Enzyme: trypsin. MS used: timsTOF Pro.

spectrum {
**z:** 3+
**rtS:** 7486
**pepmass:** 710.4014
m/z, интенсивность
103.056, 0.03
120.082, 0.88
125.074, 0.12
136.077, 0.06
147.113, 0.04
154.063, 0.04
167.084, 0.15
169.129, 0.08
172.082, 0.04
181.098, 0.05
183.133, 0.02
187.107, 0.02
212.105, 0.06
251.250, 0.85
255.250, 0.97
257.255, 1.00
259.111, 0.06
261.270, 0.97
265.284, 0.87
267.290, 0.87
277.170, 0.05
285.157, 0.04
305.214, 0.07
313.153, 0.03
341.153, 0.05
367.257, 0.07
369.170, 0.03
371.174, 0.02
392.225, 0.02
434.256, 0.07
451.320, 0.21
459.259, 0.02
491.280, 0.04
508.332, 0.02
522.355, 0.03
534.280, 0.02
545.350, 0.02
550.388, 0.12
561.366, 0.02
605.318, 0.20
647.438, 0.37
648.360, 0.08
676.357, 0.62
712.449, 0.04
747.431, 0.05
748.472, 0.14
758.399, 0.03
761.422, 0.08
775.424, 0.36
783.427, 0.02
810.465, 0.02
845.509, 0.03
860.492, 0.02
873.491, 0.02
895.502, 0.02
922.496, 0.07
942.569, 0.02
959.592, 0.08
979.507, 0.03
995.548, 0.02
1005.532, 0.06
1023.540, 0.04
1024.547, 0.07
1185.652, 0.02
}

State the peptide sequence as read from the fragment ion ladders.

In neutral form, the 3+ precursor at m/z 710.4014 has a mass of 2128.182 Da.

Start at 19.018 (water plus a proton) and follow the y series from the C-terminus:
y1 451.320: +432.302 = K(+304.21)
y2 550.388: +99.068 = V
y3 647.438: +97.050 = P
y 959.592: +312.154 = a stretch of undetermined residues
Delta (MH+ - last y): 1169.60 = a stretch of undetermined residues

The b series goes from the N-terminus, and its starting value is a proton (1.007):
b1 434.256: +433.249 = E with the terminal +304.21
b2 491.280: +57.024 = G
b3 605.318: +114.038 = N
b4 676.357: +71.039 = A
b5 775.424: +99.067 = V
b6 922.496: +147.072 = F
b7 1023.540: +101.044 = T

Joining the ladders at b 1023.540 and y 959.592: 147.06 = F

Putting the steps together: [TMTpro]-EGNAVFTF[312.154]PVK[TMTpro]. This is not a full sequence.

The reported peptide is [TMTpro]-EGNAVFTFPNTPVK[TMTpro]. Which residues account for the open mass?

312.154 Da is PNT, whose residues add up to 312.143.
The peptide's calculated mass is 2128.181 Da.

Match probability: 0.99
Identified fragments: 120.082: immonium F, 285.157: int. NAV, 305.214: tag ion, 434.256: b1, 451.320: y1, 491.280: b2, 550.388: y2, 605.318: b3, 647.438: y3, 648.360: a4, 676.357: b4, 747.431: a5, 758.399: b5-NH3, 775.424: b5, 845.509: y5-NH3, 922.496: b6, 942.569: y6-NH3, 959.592: y6, 995.548: a7, 1005.532: b7-H2O, 1023.540: b7